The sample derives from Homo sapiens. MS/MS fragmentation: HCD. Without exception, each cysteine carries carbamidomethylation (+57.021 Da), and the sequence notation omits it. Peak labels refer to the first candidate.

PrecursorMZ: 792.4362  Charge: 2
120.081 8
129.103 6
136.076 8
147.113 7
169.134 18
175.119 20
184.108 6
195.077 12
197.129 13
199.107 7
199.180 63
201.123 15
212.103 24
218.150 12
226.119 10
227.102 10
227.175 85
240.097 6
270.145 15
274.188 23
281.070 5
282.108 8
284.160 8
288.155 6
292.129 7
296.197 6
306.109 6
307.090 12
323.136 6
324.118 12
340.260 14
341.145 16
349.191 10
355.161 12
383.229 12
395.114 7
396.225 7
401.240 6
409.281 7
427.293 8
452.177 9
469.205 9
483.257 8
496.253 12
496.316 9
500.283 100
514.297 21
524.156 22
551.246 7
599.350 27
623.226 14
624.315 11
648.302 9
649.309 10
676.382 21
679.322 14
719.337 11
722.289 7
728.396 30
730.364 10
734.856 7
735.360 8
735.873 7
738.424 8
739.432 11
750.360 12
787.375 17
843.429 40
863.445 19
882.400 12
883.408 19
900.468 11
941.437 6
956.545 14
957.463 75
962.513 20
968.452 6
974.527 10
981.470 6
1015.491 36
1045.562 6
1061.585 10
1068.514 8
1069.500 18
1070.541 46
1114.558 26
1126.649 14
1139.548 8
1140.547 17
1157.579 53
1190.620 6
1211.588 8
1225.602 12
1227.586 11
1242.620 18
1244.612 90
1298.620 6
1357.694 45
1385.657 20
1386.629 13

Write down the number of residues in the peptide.
Length: 14 residues.

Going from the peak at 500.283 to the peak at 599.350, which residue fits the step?
The residue mass of valine (V) is 99.068, which matches the gap of 99.067.

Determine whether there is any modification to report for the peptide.
Negative.

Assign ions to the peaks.
175.119 y_1 +R, 274.188 y_2 +V, 500.283 y_4 +PE, 599.350 y_5 +V, 728.396 y_6 +E, 957.463 y_8 +ND, 1070.541 y_9 +L, 1157.579 y_10 +S, 1244.612 y_11 +S, 1357.694 y_12 +L, 227.175 b_2 +LL, 340.260 b_3 +L, 427.293 b_4 +S, 483.257 y_4-NH3, 1140.547 y_10-NH3, 1227.586 y_11-NH3, 409.281 b_4-H2O, 496.316 b_5-H2O, 199.180 a_2, 169.134 internal VP-CO, 197.129 internal VP, 199.107 internal PE-CO, 201.123 internal LS, 227.102 internal PE, 270.145 internal LSS-H2O, 288.155 internal LSS, 401.240 internal LLSS

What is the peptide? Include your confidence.
LLLSSLNDEVPEVR
Conf.: 99%